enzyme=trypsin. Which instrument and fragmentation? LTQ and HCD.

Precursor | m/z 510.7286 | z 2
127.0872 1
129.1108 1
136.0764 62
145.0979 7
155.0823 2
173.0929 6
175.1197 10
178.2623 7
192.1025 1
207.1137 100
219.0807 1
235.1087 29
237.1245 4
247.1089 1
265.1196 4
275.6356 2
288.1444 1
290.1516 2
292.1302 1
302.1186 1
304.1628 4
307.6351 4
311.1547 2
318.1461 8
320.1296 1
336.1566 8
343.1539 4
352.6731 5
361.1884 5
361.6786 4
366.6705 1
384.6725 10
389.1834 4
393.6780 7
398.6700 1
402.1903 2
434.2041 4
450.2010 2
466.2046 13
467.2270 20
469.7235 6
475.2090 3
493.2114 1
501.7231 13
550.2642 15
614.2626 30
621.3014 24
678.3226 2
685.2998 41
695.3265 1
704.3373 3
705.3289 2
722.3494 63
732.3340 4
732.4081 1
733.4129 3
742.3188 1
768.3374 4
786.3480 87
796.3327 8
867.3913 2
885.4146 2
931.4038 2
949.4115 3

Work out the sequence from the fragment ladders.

Precursor record: m/z 510.7286 | charge 2+ | neutral mass 1019.443 Da.

y series (read from the C-terminus; start 19.018, water plus a proton):
y1 175.1197: +156.1019 = R
y2 304.1628: +129.0431 = E
y3 467.2270: +163.0642 = Y
y4 614.2626: +147.0356 = M(+15.99)
y5 685.2998: +71.0372 = A
y6 786.3480: +101.0482 = T
y7 949.4115: +163.0635 = Y
The whole peptide (MH+) lies 71.04 above the last y ion, matching A

b fragments, read from the N-terminus, starting with one proton (1.007):
b2 235.1087: +234.1014 = a gap (could be A + Y, or F + S, or H + P, in either order)
b3 336.1566: +101.0479 = T

The matching sequence is AYTAM[+15.9949]YER, which has a calculated mass of 1019.438 Da.

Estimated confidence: 99%
What each peak is: immonium Y = 136.0764; int(TA-CO) = 145.0979; int(TA-H2O) = 155.0823; int(TA) = 173.0929; y1+ = 175.1197; a2+ = 207.1137; int(AM[+15.9949]) = 219.0807; b2+ = 235.1087; int(YT-CO) = 237.1245; int(YT-H2O) = 247.1089; int(YT) = 265.1196; y4-CH4SO++ = 275.6356; int(TAM[+15.9949]-H2O) = 302.1186; y2+ = 304.1628; y4++ = 307.6351; y5-CH4SO++ = 311.1547; b3-H2O+ = 318.1461; int(TAM[+15.9949]) = 320.1296; b3+ = 336.1566; y5++ = 343.1539; y6-CH4SO++ = 361.6786; y6-H2O++ = 384.6725; b4-H2O+ = 389.1834; y6++ = 393.6780; y3-NH3+ = 450.2010; y7-H2O++ = 466.2046; y3+ = 467.2270; y7++ = 475.2090; p-H2O++ = 501.7231; y4-CH4SO+ = 550.2642; y4+ = 614.2626; y5-CH4SO+ = 621.3014; y5+ = 685.2998; y6-CH4SO+ = 722.3494; y6-H2O+ = 768.3374; y6+ = 786.3480; y7-CH4SO+ = 885.4146; y7-H2O+ = 931.4038; y7+ = 949.4115